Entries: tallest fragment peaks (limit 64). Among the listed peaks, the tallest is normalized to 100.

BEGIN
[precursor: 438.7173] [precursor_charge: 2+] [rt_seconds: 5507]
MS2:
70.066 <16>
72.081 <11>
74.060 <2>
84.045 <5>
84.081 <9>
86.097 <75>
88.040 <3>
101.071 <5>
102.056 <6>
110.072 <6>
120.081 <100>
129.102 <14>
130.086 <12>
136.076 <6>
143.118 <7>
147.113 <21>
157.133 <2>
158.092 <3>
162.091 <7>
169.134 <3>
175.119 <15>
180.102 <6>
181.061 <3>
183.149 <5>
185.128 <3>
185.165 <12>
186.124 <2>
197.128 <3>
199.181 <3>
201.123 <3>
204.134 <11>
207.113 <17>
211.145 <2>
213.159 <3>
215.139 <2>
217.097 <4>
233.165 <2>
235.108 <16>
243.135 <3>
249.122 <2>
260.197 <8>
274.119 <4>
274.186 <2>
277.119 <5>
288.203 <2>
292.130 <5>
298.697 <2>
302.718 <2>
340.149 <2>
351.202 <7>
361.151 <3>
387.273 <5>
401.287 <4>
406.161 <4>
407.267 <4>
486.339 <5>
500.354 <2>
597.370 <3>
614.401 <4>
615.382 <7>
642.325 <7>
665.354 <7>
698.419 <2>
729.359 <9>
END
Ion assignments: 147.113 -> y1 +K, 204.134 -> y2 +G, 351.202 -> y3 +F, 642.325 -> y6 +GFS, 729.359 -> y7 +S, 235.108 -> b2 +FS, 292.130 -> b3 +G, 129.102 -> y1-H2O, 130.086 -> y1-NH3, 186.124 -> y2-H2O, 217.097 -> b2-H2O, 274.119 -> b3-H2O, 207.113 -> a2, 84.081 -> Imm-K-NH3, 120.081 -> Imm-F
Rank 1: FSGFSFGK
Match probability: 99%
Alternatives: none
Mods: none
Formula: C43H57N9O11
Mass error: +2.6 ppm
Backbone bonds with an ion: 6 of 7
Species: Caenorhabditis elegans
Measured neutral mass: 875.420 Da
Order not fixed by the main ion series: F4-S5

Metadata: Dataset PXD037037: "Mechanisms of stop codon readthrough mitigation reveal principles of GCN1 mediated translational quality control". Species listed for the study: Caenorhabditis elegans and Homo sapiens. Digestion: trypsin. Peptides were fragmented with HCD and the spectra were recorded on Q Exactive HF.